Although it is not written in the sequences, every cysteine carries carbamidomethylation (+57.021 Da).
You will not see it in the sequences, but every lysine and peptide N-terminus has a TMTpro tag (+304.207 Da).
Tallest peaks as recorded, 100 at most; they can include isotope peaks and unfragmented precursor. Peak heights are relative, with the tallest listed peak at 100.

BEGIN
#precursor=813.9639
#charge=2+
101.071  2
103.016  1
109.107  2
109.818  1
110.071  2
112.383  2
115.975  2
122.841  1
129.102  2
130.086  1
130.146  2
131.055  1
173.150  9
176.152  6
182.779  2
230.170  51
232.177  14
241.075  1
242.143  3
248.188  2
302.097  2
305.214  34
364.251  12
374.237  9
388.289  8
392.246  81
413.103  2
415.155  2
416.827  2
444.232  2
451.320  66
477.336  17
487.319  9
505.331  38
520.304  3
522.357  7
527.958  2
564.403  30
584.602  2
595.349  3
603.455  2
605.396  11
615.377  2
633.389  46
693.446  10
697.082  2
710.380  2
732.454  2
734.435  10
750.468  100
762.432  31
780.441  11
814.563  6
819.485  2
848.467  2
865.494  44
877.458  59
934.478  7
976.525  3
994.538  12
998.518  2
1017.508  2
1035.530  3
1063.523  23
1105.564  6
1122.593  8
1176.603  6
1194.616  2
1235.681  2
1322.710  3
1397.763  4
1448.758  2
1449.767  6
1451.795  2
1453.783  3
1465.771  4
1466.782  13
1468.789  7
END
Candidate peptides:
#1 SIQEN[Deamidated]GELK (prob. 99%)
Mods: deamidation on N5
Monoisotopic mass: 1625.9121 Da
Precursor error: +0.7 ppm
Intensity explained: 76%
Backbone bonds with an ion: 8 of 8
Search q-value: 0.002
Source protein: UDP-glucuronic acid decarboxylase 1 (UXS1, Q8NBZ7)
Location: 42-50
Observed mass: 1625.913 Da
Residues the ladder does not order: none
Annotated peaks:
mz,ion
750.468,y4
392.246,b1
451.320,y1
877.458,b5
633.389,b3
865.494,y5
505.331,b2
305.214,tag ion
762.432,b4
564.403,y2
1063.523,b7
477.336,a2
994.538,y6
364.251,a1
605.396,a3
734.435,a4
693.446,y3
487.319,b2-H2O
1122.593,y7
934.478,b6
1176.603,b8
1105.564,y7-NH3
976.525,y6-H2O
1035.530,a7
1235.681,y8
615.377,b3-H2O
732.454,y4-H2O
302.097,EN[Deamidated]G internal
848.467,y5-NH3
130.146,reporter ion
101.071,imm. Q

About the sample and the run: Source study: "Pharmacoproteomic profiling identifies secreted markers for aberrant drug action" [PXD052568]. Organism(s): Homo sapiens. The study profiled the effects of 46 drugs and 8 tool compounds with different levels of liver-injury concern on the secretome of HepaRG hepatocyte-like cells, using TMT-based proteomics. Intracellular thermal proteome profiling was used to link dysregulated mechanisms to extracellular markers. Secretome or cell samples prepared by SP3 with trypsin/LysC digestion, TMT or TMTpro labelling, and high-pH reversed-phase fractionation. Nano-LC C18 (50 cm) separation, data-dependent HCD on Q Exactive or Orbitrap Fusion Lumos. Protein cleavage by trypsin.